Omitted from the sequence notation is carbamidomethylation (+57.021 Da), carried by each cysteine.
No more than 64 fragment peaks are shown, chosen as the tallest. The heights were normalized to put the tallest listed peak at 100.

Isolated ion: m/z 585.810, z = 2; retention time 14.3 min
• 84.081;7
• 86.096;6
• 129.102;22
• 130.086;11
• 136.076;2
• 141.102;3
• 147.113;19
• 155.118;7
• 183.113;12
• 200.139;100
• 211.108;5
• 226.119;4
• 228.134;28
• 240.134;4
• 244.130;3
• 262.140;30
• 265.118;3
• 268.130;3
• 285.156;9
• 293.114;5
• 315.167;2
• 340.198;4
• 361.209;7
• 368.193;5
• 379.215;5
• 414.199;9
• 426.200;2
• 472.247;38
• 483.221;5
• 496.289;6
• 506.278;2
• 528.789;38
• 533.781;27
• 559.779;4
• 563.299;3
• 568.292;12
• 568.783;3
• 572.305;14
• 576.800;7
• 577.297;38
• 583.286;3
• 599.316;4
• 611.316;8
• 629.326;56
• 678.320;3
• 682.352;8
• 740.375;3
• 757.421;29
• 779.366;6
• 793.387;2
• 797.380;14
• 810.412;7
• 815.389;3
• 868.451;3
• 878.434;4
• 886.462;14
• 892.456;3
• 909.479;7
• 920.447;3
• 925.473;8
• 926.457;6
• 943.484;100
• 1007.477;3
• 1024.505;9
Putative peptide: NLGEKGPNVDK [0.99]
Modified residues: none; Calculated mass: 1169.6041 Da; Share of listed intensity explained: 82%; Protein match: Transmembrane protein (KIW84_076746, A0A9D4VZ21); Protein positions: 174-184; Species: Pisum sativum; Observed mass: 1169.605 Da
Peak assignments:
200.139,a2
943.484,y9
629.326,y6
528.789,y10 2+
577.297,precursor-NH3 2+
472.247,y9 2+
262.140,y2
757.421,y7
228.134,b2
129.102,y1-H2O
147.113,y1
572.305,y5
886.462,y8
130.086,y1-NH3
414.199,b4
1024.505,b10
285.156,b3
611.316,y6-H2O
925.473,y9-H2O
909.479,b9
576.800,precursor-H2O 2+
361.209,y3
810.412,b8
84.081,imm(K-NH3)
926.457,y9-NH3
86.096,imm(L/I)
379.215,y7 2+
211.108,b2-NH3
368.193,internal GPNV
599.316,b6
244.130,y2-H2O
268.130,b3-NH3
868.451,y8-H2O
1007.477,b10-NH3
892.456,b9-NH3
426.200,internal PNVD
793.387,b8-NH3
315.167,y6 2+

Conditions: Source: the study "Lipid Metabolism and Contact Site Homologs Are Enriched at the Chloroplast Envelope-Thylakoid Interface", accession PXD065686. The origin of the sample is Lathyrus oleraceus. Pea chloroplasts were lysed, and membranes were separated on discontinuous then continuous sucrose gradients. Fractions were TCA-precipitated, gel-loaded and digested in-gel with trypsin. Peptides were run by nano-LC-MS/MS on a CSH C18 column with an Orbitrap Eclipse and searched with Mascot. Sample conditions: material: chloroplast membrane fraction; extract: sucrose gradient membrane fraction, in-gel tryptic digest. Proteins were subjected to digestion with trypsin. The spectra were recorded on Orbitrap Eclipse.